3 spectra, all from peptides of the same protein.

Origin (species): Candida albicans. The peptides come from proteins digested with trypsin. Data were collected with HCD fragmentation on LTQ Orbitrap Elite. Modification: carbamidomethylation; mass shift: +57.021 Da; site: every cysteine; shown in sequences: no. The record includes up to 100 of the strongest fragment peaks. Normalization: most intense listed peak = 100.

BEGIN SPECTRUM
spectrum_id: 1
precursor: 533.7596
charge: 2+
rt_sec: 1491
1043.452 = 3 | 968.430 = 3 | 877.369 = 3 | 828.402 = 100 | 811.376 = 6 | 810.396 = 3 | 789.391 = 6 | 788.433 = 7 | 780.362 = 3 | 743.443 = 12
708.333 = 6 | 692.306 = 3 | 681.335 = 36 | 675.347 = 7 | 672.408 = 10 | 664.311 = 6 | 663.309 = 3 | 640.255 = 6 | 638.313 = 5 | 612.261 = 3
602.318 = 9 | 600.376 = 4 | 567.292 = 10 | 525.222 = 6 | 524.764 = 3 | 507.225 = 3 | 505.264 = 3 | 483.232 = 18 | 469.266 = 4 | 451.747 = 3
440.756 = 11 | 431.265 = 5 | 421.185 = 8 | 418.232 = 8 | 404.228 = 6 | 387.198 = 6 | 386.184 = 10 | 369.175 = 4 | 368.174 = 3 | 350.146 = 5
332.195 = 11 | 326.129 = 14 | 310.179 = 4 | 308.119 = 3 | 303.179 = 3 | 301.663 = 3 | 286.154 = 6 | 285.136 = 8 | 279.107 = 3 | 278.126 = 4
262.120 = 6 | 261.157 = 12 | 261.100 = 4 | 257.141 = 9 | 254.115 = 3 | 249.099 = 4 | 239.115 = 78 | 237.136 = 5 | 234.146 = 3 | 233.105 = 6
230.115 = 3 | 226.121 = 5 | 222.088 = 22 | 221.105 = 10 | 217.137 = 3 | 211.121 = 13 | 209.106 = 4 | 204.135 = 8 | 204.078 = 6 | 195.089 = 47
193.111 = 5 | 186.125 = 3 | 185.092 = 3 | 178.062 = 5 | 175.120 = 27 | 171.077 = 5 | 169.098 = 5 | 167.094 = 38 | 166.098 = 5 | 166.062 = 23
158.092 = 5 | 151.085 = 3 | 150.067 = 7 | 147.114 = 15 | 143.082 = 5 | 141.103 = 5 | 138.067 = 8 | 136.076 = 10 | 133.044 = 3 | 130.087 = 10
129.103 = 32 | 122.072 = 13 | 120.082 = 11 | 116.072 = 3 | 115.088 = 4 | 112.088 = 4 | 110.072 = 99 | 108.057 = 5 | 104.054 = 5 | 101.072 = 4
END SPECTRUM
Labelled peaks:
ion	m/z
Imm-Q	101.072
Imm-H	110.072
Imm-R-NH3	112.088
Imm-F	120.082
Imm-Y	136.076
y1-NH3	158.092
y1	175.120
a2	211.121
b2-H2O	221.105
int TQ	230.115
b2	239.115
int HF-CO	257.141
int FN	262.120
int HF	285.136
y2-NH3	286.154
y2	303.179
b3-H2O	368.174
b3	386.184
y3-NH3	387.198
y3	404.228
y7++	483.232
int NYTQ	507.225
y4	567.292
y5-NH3	664.311
y5	681.335
y6-H2O	810.396
y6-NH3	811.376
y6	828.402
Candidate peptides:
  THFNYTQR (99%)

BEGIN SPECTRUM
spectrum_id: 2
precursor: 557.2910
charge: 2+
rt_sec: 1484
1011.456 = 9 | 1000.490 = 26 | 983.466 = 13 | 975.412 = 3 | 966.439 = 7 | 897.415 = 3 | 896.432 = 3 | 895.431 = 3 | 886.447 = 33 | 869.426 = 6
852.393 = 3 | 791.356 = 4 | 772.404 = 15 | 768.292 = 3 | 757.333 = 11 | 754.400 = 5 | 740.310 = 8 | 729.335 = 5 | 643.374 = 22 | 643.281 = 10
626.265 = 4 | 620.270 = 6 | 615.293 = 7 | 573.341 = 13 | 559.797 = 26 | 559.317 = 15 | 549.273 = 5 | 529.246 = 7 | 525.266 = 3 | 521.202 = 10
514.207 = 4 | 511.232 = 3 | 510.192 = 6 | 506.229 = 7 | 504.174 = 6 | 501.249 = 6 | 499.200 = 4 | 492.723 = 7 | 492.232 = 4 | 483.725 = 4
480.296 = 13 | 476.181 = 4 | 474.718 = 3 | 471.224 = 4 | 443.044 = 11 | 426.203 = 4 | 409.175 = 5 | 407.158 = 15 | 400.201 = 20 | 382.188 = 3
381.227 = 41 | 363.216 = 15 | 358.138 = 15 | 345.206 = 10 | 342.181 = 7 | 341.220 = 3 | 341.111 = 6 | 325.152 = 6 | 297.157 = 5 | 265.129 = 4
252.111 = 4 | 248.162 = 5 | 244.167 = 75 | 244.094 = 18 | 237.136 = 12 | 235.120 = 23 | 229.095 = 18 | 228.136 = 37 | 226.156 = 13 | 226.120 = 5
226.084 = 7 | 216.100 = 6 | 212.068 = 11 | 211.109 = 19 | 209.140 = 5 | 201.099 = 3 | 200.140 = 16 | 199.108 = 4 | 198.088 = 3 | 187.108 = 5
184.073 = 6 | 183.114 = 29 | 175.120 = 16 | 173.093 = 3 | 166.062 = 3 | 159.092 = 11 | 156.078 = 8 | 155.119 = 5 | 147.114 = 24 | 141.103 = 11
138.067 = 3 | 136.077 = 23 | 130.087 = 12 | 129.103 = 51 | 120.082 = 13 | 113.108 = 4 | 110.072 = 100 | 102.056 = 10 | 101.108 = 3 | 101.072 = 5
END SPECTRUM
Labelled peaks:
ion	m/z
Imm-K	101.108
Imm-E	102.056
Imm-H	110.072
y1-H2O	129.103
y1-NH3	130.087
Imm-Y	136.077
y1	147.114
a2	200.140
int NN-CO	201.099
int VH-CO	209.140
b2-NH3	211.109
int NE-CO	216.100
int NE-H2O	226.084
y2-H2O	226.156
b2	228.136
int NN	229.095
int HP	235.120
int VH	237.136
int NE	244.094
y2	244.167
b3-NH3	325.152
b3	342.181
int NNE	358.138
y3-H2O	363.216
y3	381.227
int YVH	400.201
int NEY	407.158
b4	471.224
y4	480.296
y8-NH3++	492.232
int NEYV	506.229
int NNEY	521.202
int EYVH	529.246
y6-H2O	754.400
y6	772.404
y7-NH3	869.426
y7	886.447
y8-NH3	983.466
y8	1000.490
Candidate peptides:
  INNEYVHPK (99%)

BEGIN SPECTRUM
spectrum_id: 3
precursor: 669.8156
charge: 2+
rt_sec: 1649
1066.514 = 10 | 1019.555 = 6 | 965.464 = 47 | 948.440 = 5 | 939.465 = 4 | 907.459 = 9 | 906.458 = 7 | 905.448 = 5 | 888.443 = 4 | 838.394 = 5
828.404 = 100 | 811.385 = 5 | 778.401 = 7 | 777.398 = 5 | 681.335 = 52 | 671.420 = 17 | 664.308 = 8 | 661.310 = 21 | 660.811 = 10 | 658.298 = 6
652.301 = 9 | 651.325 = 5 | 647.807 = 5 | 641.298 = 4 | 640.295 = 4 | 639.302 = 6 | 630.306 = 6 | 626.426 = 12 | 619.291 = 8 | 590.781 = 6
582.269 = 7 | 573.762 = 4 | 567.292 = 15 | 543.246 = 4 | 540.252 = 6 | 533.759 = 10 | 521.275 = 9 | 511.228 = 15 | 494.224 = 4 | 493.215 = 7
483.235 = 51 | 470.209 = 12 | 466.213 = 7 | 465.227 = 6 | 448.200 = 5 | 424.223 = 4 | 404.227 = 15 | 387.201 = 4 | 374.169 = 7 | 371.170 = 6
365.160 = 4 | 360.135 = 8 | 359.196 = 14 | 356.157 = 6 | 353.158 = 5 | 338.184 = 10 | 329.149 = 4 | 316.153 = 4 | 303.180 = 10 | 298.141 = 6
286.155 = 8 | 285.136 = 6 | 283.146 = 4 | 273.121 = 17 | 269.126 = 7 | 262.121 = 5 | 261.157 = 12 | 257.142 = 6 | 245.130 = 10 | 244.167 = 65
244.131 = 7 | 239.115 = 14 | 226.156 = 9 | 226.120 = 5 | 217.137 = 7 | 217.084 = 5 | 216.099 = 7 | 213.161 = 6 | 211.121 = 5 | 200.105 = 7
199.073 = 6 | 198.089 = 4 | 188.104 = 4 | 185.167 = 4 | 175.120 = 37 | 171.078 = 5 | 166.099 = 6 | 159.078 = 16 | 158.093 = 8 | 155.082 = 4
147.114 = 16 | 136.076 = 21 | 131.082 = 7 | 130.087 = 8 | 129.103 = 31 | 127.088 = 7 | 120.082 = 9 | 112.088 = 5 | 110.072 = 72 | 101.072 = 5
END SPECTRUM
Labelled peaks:
ion	m/z
Imm-Q	101.072
Imm-H	110.072
Imm-R-NH3	112.088
Imm-F	120.082
a2	131.082
Imm-Y	136.076
y1-NH3	158.093
b2	159.078
y1	175.120
int NT-CO	188.104
int NT-H2O	198.089
int TH-CO	211.121
int NT	216.099
int TH	239.115
int HF-CO	257.142
int FN	262.121
b3	273.121
int HF	285.136
y2-NH3	286.155
y2	303.180
int NTH	353.158
b4-H2O	356.157
b4	374.169
y3-NH3	387.201
y3	404.227
y7++	483.235
b5-H2O	493.215
b5	511.228
y8++	533.759
y4	567.292
y9-NH3++	582.269
y9++	590.781
y10++	619.291
a6	630.306
b6	658.298
precursor-H2O++	660.811
precursor-NH3++	661.310
y5-NH3	664.308
y5	681.335
y6-NH3	811.385
y6	828.404
y7-NH3	948.440
y7	965.464
y8	1066.514
Candidate peptides:
  TGNTHFNYTQR (99%)

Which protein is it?
Aldehyde dehydrogenase (NAD(P)(+)) (ALD5, A0A1D8PGT5).

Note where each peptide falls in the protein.
INNEYVHPK (28-36), TGNTHFNYTQR (147-157), THFNYTQR (150-157).

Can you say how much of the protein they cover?
They cover 4% of the protein, 20 of its 499 residues.